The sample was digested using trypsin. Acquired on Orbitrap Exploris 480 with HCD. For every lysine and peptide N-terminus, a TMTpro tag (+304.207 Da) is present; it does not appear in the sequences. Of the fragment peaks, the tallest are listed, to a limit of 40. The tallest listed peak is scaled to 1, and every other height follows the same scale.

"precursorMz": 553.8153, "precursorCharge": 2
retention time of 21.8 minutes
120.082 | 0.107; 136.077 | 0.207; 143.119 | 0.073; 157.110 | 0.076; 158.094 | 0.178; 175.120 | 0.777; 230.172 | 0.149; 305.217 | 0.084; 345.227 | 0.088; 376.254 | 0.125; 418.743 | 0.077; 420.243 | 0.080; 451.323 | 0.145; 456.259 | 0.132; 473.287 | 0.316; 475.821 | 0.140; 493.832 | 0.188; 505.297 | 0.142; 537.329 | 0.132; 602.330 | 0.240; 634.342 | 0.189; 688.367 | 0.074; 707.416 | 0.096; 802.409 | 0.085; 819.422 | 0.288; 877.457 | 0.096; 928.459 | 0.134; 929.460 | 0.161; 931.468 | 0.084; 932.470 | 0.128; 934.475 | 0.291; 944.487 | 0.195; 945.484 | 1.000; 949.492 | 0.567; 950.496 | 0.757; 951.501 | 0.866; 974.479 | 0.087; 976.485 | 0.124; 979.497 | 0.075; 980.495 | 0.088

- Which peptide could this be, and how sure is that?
  AEEQGLR (strong, 95%)

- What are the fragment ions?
  157.110 [y1-H2O], 158.094 [y1-NH3], 175.120 [y1], 305.217 [tag ion], 345.227 [y3], 376.254 [b1], 456.259 [y4-NH3], 473.287 [y4], 505.297 [b2], 602.330 [y5], 634.342 [b3], 819.422 [b5]

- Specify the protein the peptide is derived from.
  Ankyrin repeat domain-containing protein SOWAHA (Sowaha, Q8BLS7), residues 232 to 238.

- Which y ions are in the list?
  y1, y3, y4 and y5.